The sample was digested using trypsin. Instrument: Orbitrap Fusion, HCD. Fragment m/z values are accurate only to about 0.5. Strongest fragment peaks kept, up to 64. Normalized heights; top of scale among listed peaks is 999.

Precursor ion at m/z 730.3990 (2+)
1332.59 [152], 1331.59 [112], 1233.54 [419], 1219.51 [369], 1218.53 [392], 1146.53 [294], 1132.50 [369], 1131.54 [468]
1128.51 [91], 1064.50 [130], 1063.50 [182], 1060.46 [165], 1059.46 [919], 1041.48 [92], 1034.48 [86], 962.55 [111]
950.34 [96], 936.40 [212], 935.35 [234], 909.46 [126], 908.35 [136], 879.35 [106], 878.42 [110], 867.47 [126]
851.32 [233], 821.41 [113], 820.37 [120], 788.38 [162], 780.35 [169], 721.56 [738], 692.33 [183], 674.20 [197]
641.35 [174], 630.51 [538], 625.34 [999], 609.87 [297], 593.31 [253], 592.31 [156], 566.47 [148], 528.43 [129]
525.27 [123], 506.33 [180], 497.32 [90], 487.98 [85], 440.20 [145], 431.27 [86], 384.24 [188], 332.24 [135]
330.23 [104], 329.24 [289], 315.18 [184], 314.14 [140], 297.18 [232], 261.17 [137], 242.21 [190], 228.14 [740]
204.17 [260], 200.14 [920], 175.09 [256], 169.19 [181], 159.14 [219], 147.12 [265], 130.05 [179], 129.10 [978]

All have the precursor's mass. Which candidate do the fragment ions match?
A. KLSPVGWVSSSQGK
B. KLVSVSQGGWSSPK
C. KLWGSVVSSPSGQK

KLSPVGWVSSSQGK, listed as A. Count of matched b and y ions: 22 for A, 5 for B and 10 for C.

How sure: 0.99
Peak assignments: 129.10: y1-H2O, 147.12: y1, 159.14: Imm-W, 204.17: y2, 242.21: b2, 314.14: y3-H2O, 315.18: y3-NH3, 329.24: b3, 332.24: y3, 497.32: a5, 506.33: y5, 525.27: b5, 566.47: y11²⁺, 593.31: y6, 609.87: y12²⁺, 692.33: y7, 721.56: prec-H2O²⁺, 867.47: b8, 878.42: y8, 935.35: y9, 1034.48: y10, 1041.48: b10, 1128.51: b11, 1131.54: y11, 1132.50: y11 13C, 1218.53: y12, 1219.51: y12 13C, 1331.59: y13